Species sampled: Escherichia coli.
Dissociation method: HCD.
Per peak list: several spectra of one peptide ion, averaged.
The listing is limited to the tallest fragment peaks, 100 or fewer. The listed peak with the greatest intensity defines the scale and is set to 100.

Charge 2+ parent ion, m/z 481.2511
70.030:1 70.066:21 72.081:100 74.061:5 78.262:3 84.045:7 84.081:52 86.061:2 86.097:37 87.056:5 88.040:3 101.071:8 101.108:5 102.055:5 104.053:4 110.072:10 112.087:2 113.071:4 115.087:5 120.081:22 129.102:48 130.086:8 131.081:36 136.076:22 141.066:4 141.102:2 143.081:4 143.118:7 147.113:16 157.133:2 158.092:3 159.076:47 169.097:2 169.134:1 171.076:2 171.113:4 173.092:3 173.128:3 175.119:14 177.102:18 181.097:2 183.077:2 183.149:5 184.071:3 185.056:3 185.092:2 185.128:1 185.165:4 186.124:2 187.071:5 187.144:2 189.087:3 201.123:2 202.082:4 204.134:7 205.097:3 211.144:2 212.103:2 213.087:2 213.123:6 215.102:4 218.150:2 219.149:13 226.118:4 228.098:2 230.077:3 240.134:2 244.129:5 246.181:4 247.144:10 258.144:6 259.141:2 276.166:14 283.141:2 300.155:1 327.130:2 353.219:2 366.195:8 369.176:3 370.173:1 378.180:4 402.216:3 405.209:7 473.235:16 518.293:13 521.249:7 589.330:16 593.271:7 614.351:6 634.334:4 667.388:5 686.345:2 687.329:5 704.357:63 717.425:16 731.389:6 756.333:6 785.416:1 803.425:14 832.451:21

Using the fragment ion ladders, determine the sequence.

With m/z 481.2511 and charge 2+, the precursor has a neutral mass of 960.488 Da.

y ladder, read from the C-terminal end, beginning with water plus a proton (19.018):
y1 175.119: +156.101 = R
y2 276.166: +101.047 = T
y3 405.209: +129.043 = E
y4 518.293: +113.084 = L/I
y5 589.330: +71.037 = A
y6 704.357: +115.027 = perhaps D
y7 803.425: +99.068 = V
Delta (MH+ - last y): 158.07 = a gap that may be A + S, or G + T (this step gives no order)

b ladder from the N-terminus, baseline proton = 1.007:
b2 159.076: +158.069 = a gap that may be A + S, or G + T (this step gives no order)
b3 258.144: +99.068 = V

From these steps alone: {158.069}V{115.027}ALETR. Read L as L or I.

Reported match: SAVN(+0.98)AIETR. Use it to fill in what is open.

SA weighs 158.069, for the gap of 158.069.
N(+0.98) weighs 115.027, for the gap of 115.027.
Whole peptide: calculated 960.488 Da, measured 960.488.

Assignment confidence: confident
Fragment annotation: y1 175.119, y2 276.166, y3 405.209, y4 518.293, y5 589.330, y6 704.357, y7 803.425, y7(2+) 402.216, b2 159.076, b3 258.144, y1-NH3 158.092, y2-NH3 259.141, y6-NH3 687.329, y7-H2O 785.416, b2-H2O 141.066, b3-H2O 240.134, a2 131.081, internal AV-CO 143.118, internal AI-CO 157.133, internal AV 171.113, internal AI 185.128, internal N(+0.98)A 187.071, internal VN(+0.98) 215.102, internal N(+0.98)AI 300.155, V immonium 72.081, T immonium 74.061, E-H2O immonium 84.045, L/I immonium 86.097, E immonium 102.055, R-NH3 immonium 112.087